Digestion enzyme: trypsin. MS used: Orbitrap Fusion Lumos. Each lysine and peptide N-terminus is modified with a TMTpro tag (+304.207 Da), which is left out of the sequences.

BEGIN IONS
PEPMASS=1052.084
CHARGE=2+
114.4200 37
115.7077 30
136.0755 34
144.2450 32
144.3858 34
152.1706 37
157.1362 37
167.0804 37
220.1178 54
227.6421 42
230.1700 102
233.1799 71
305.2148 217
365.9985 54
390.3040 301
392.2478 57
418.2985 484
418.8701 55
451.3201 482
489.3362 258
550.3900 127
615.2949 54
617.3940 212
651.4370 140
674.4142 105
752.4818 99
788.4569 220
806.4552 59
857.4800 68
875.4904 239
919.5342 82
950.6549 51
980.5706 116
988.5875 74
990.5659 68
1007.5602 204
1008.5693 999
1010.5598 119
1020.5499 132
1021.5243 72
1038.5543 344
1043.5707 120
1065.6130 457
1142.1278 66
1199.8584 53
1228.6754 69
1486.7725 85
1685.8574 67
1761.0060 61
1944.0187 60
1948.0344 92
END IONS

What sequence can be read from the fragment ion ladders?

In neutral form, the 2+ precursor at m/z 1052.084 has a mass of 2102.153 Da.

y series (read from the C-terminus; start 19.018, water plus a proton):
y1 451.3201: +432.3023 = K(+304.21)
y2 550.3900: +99.0699 = V
y3 651.4370: +101.0470 = T
y4 752.4818: +101.0448 = T
y 1065.6130: +313.1312 = a gap of unknown composition
y 1228.6754: +163.0624 = Y
y 1486.7725: +258.0971 = a mass that would fit E + E
y 1685.8574: +199.0849 = possibly A + Q (order not shown)
Gap between the last y ion and the whole peptide (MH+): 417.30 = L/I with the terminal +304.21

With a proton (1.007) as the starting point, the b ladder from the N-terminus reads:
b1 418.2985: +417.2912 = L/I with the terminal +304.21
b2 489.3362: +71.0377 = A
b3 617.3940: +128.0578 = Q
b4 674.4142: +57.0202 = G
b5 788.4569: +114.0427 = N
b6 875.4904: +87.0335 = S
b7 1038.5543: +163.0639 = Y

Sequence with mass gaps: LAQGNSY[313.1312]TTVK. L is written for L/I.

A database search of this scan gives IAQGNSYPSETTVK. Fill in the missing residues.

313.1312 = PSE (calculated 313.127)
Calculated mass 2102.150 Da; observed 2102.153 Da.

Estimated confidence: 99%
Annotated peaks: 136.08 -> Y immonium | 305.21 -> tag ion | 390.30 -> a1+ | 418.30 -> b1+ | 451.32 -> y1+ | 489.34 -> b2+ | 550.39 -> y2+ | 615.29 -> int PSETTV | 617.39 -> b3+ | 651.44 -> y3+ | 674.41 -> b4+ | 752.48 -> y4+ | 788.46 -> b5+ | 857.48 -> b6-H2O+ | 875.49 -> b6+ | 1010.56 -> a7+ | 1020.55 -> b7-H2O+ | 1021.52 -> b7-NH3+ | 1038.55 -> b7+ | 1043.57 -> precursor-NH3++ | 1065.61 -> y7+ | 1228.68 -> y8+ | 1486.77 -> y11+ | 1685.86 -> y13+